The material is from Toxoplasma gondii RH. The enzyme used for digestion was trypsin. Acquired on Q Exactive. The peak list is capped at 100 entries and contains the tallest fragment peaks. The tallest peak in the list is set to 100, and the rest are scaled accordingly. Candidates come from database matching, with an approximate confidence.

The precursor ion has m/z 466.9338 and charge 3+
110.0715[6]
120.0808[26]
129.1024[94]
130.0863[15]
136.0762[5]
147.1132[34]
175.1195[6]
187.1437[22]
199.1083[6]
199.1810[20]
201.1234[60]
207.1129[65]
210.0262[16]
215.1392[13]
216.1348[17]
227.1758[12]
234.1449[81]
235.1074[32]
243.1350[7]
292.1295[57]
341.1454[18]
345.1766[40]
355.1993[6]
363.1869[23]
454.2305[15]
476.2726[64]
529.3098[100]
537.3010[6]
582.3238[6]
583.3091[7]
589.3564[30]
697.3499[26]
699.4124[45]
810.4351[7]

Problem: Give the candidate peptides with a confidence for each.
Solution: DLKPENLLLESK (firm, 99%)

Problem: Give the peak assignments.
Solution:
129.1024 → y1-H2O
130.0863 → y1-NH3
147.1132 → y1
199.1810 → internal LL-CO
201.1234 → a2
215.1392 → internal LE-CO
216.1348 → y2-H2O
227.1758 → internal LL
234.1449 → y2
243.1350 → internal LE
341.1454 → internal PEN
345.1766 → y3-H2O
355.1993 → internal KPE
363.1869 → y3
454.2305 → internal PENL
476.2726 → y4
583.3091 → b5
589.3564 → y5
697.3499 → b6
810.4351 → b7